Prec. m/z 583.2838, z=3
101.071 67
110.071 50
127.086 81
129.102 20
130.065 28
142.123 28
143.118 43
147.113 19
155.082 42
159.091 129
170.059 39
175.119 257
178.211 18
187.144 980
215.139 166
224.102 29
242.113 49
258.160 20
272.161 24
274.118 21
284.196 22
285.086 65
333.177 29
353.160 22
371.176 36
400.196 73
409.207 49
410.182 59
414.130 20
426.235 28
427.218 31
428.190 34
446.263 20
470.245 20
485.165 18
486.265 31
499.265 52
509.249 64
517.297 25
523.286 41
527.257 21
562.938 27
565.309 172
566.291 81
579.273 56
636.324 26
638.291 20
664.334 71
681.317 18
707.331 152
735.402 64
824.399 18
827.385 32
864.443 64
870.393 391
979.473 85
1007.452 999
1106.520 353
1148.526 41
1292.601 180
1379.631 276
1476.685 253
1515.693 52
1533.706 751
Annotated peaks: imm Q (101.071), imm H (110.071), internal GP-CO (127.086), internal GP (155.082), imm W (159.091), y1 (175.119), a2 (187.144), b2 (215.139), internal GPS-H2O (224.102), internal GPS (242.113), b3 (272.161), internal SW (274.118), internal VHY (400.196), internal GPSW (428.190), y4 (579.273), y9-NH3++ (638.291), y10-H2O++ (681.317), y5 (707.331), y6 (870.393), y7 (1007.452), y8 (1106.520), y9 (1292.601), y10 (1379.631), y11 (1476.685), y12-H2O (1515.693), y12 (1533.706)
Candidates, best first:
* TLGPSWVHYQC[+57.0215]MLR (near certain)
Chemical formula: C78H118N22O20S2
Mass error: -2.2 ppm
Backbone bonds with an ion: 10 of 13
Order taken from the database: T1-L2, C11-L13

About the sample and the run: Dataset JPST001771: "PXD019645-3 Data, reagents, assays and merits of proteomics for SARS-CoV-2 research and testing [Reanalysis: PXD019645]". The study provides deep proteomes of cell line models used in SARS-CoV-2 research (Calu-3, Caco-2, ACE2-transfected A549, Vero E6) and follows proteome changes upon SARS-CoV-2 infection of Vero E6 cells. It also builds spectral libraries for DIA and PRM assays of viral proteins. Experimental condition: material: cells. Proteolysis: trypsin. Tandem mass spectra were obtained on Orbitrap Fusion Lumos.